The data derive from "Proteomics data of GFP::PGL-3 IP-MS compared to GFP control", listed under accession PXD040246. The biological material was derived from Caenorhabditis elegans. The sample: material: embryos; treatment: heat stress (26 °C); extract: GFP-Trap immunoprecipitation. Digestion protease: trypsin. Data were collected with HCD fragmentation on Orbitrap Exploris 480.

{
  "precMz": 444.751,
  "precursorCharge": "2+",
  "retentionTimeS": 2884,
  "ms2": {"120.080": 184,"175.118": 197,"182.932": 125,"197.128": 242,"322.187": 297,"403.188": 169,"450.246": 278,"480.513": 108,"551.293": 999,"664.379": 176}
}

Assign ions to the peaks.
| m/z | ion |
|---|---|
| 120.080 | F immonium |
| 175.118 | y1 |
| 197.128 | a2 |
| 322.187 | y2 |
| 450.246 | y3 |
| 551.293 | y4 |
| 664.379 | y5 |

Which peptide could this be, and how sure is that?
{"[Gln->pyro-Glu]-QLITQFR": "99%"}

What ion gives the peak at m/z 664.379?
The ion y5 gives the peak at m/z 664.379; it corresponds to the last 5 residues (ITQFR), charge 1+.

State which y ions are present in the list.
y1, y2, y3, y4 and y5.

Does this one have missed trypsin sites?
None.

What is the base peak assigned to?
What appears at m/z 551.293 is y4, namely the last 4 residues (TQFR), charge 1+.